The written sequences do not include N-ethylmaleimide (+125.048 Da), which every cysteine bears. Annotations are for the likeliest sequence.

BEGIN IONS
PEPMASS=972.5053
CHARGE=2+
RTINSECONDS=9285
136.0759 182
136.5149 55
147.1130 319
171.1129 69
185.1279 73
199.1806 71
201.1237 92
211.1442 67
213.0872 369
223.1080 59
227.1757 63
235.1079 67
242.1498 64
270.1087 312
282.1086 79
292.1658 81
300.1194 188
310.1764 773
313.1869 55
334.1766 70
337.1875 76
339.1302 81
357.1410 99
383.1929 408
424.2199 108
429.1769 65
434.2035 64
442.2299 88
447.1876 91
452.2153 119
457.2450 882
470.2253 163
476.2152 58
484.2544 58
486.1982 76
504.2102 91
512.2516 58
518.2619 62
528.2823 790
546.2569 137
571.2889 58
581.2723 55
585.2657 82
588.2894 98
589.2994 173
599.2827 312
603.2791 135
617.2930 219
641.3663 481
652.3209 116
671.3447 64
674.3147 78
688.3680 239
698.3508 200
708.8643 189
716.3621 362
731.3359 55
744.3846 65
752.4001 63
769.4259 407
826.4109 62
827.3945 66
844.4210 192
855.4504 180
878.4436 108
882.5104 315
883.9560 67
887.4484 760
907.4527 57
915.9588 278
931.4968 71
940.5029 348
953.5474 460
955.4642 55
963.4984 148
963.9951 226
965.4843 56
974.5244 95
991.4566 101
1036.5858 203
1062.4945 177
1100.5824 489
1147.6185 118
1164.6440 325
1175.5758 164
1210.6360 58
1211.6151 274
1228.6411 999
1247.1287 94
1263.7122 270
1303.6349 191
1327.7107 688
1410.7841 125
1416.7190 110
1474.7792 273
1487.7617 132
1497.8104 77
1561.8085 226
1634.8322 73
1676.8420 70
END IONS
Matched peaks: 136.08 (imm. Y), 147.11 (y1), 171.11 (b2), 185.13 (int. AL), 213.09 (int. PD), 235.11 (int. SF), 242.15 (int. LQ), 270.11 (int. GPD), 282.11 (int. PDS-H2O), 292.17 (y2-H2O), 300.12 (int. PDS), 310.18 (y2), 313.19 (int. ALQ), 334.18 (int. SFV), 357.14 (int. GPDS), 383.19 (b4), 442.23 (a5), 447.19 (int. PDSF), 452.22 (b5-H2O), 457.25 (y3), 470.23 (b5), 528.28 (y4), 546.26 (int. PDSFV), 589.30 (a6), 599.28 (b6-H2O), 617.29 (b6), 641.37 (y5), 674.31 (int. PDSFVQ), 688.37 (a7), 698.35 (b7-H2O), 716.36 (b7), 752.40 (y6-NH3), 769.43 (y6), 826.41 (b8-H2O), 827.39 (b8-NH3), 844.42 (b8), 855.45 (y15-CH4SO^2+), 878.44 (y15-H2O^2+), 882.51 (y7), 883.96 (y16-CH4SO^2+), 887.45 (y15^2+), 907.45 (y16-NH3^2+), 915.96 (y16^2+), 940.50 (precursor-CH4SO^2+), 953.55 (y8), 963.50 (precursor-H2O^2+), 964.00 (precursor-NH3^2+), 991.46 (b9), 1036.59 (y9-CH4SO), 1062.49 (b10), 1100.58 (y9), 1164.64 (y10-CH4SO), 1175.58 (b11), 1211.62 (y10-NH3), 1228.64 (y10), 1263.71 (y11-CH4SO), 1303.63 (b12), 1327.71 (y11), 1410.78 (y12-CH4SO), 1416.72 (b13), 1474.78 (y12), 1487.76 (b14), 1497.81 (y13-CH4SO), 1561.81 (y13), 1634.83 (b15), 1676.84 (y14)
Matches:
1. LGPDSFVQM[+15.9949]ALQLAFYK, 99%
Modifications: oxidation on M9; Chemical formula: C91H138N20O25S; Calculated monoisotopic mass: 1942.9863 Da; Error: +5.0 ppm; Matched intensity: 86%; Backbone bonds with an ion: 16 of 16; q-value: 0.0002; Order not fixed by the main ion series: none

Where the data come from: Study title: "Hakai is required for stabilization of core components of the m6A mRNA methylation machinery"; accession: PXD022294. The sample derives from Drosophila melanogaster. The sample: strain: S2R+; material: cells; silac mix: Hakai knockdown (heavy) vs lacZ control knockdown (light), forward. The enzyme used for digestion was trypsin. Fragmentation was carried out by HCD, with Q Exactive Plus as the instrument.